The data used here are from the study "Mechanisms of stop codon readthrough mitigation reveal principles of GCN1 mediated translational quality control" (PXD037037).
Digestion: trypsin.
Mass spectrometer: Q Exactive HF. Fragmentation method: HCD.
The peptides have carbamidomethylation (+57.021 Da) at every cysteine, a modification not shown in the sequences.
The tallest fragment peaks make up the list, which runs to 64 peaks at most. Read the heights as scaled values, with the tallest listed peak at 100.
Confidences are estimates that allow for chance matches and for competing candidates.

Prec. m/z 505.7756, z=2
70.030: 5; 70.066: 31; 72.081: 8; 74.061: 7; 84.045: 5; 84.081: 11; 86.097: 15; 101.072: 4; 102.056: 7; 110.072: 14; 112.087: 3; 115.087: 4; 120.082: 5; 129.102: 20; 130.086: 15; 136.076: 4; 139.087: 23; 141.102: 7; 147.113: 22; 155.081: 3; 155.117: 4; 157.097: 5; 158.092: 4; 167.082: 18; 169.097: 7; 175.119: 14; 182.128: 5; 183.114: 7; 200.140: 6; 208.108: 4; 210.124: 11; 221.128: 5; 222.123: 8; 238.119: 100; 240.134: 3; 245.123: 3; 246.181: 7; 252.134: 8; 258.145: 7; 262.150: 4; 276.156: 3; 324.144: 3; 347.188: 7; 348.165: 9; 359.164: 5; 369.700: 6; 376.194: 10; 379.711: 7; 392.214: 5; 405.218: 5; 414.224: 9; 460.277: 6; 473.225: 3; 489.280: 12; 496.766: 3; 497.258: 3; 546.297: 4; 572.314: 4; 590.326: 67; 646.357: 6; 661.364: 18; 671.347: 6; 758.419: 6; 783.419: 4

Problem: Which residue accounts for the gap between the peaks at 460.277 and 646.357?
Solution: The gap comes to 186.080. The residue that fits is tryptophan (W), residue mass 186.079.

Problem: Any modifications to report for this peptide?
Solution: No, nothing to report.

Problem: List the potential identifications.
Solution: QVHWLAEK, probability 0.99

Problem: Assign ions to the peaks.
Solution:
mz,ion
147.11,y1
129.10,y1-H2O
130.09,y1-NH3
86.10,immonium L/I
110.07,immonium H
84.08,immonium K-NH3
210.12,b2-H2O
348.17,b3-NH3
72.08,immonium V
258.15,y2-H2O
102.06,immonium E
646.36,y5
200.14,a2
460.28,y4
84.05,immonium E-H2O
392.21,y6^2+
783.42,y6
101.07,a1
497.26,precursor-NH3^2+
276.16,y2
496.77,precursor-H2O^2+

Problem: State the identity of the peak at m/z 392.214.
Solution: The ion y6^2+ accounts for m/z 392.214: the last 6 residues (HWLAEK), charge 2+.

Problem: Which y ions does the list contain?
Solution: y1, y2, y4, y5 and y6.

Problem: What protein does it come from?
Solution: Phosphoethanolamine N-methyltransferase 1 (pmt-1, Q23552, Caenorhabditis elegans), residues 239 to 246.